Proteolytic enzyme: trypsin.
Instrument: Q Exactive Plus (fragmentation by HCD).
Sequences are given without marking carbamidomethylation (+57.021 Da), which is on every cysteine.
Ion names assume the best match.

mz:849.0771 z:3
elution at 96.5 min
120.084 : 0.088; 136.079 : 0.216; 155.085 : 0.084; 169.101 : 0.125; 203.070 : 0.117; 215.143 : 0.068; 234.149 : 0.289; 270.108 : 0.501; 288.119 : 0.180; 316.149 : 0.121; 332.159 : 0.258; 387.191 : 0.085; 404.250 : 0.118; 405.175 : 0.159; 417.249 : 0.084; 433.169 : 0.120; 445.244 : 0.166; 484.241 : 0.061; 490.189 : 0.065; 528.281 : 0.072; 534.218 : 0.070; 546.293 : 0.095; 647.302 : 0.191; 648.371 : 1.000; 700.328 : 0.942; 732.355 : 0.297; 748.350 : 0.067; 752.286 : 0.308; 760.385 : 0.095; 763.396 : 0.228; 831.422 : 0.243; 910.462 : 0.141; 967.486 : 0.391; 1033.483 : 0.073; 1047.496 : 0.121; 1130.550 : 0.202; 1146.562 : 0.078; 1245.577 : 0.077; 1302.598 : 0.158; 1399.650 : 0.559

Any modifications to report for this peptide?
No reportable modification.

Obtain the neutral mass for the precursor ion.
From (m/z − 1.00728) × 3 we get 2544.209 Da.

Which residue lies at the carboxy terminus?
It is lysine (K).

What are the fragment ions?
404.250: y4, 648.371: y6, 763.396: y7, 910.462: y8, 967.486: y9, 1130.550: y10, 1245.577: y11, 1302.598: y12, 1399.650: y13, 700.328: y13++, 316.149: b3, 484.241: b5, 647.302: b6, 760.385: b7, 1047.496: b10, 1146.562: b11, 270.108: PGD internal, 288.119: TGE internal, 332.159: PAY internal, 433.169: PGDY internal, 445.244: IPAY internal, 490.189: PGDYG internal, 546.293: PAYLT internal

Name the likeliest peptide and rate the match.
SDIPAYLTGEVPGDYGFDPFGLSK
Probability correct: 0.99

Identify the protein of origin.
Chlorophyll a-b binding protein, chloroplastic (AXG93_3036s1330, A0A176WA68), residues 86 to 109.

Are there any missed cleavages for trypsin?
No missed sites.